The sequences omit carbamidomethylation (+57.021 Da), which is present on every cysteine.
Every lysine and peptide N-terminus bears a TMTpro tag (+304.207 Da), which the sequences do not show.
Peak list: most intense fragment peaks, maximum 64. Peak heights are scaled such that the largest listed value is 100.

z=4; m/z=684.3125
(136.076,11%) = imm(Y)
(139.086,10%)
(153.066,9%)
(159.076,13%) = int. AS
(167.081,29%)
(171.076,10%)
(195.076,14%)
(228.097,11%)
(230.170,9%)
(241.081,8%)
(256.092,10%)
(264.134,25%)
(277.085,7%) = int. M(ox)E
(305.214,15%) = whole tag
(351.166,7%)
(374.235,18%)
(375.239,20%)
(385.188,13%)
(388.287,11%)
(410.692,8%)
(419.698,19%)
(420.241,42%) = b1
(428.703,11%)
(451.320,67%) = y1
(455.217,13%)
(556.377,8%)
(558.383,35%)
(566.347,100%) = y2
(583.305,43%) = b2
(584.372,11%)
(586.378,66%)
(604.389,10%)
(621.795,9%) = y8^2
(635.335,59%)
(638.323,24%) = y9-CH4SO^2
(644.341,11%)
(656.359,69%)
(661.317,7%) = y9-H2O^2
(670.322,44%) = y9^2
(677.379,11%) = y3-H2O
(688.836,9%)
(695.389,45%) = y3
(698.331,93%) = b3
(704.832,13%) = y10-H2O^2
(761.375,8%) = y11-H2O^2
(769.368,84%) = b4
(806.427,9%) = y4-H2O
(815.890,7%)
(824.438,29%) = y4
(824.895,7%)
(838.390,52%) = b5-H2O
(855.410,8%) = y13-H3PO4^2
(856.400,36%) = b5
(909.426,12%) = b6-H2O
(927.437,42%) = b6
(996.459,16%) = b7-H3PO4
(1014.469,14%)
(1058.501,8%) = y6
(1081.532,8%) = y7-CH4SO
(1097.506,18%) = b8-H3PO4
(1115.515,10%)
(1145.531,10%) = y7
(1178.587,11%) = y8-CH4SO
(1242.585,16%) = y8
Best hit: DYN(deam)ASAS(ph)TISPPSSM(ox)EEDK
Assignment confidence: high
Modifications: deamidation on N3, phosphorylation on S7 and oxidation on M15; Molecular formula: C99[13C]14H179N22[15N]4O47PS; Precursor mass error: -0.6 ppm; Intensity explained: 62%; Bond coverage: 14 of 18; Protein match: Microtubule-associated protein 1B (MAP1B, P46821); Residues: 1199-1217; Neutral mass: 2733.221 Da; Residues whose order the peaks leave open: S7-S10, S14-M15

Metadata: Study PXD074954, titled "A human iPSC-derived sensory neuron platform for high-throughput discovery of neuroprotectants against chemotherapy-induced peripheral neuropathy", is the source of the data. This sample is of Homo sapiens origin. For digestion, trypsin was used. Spectra were recorded on Orbitrap Ascend using HCD fragmentation.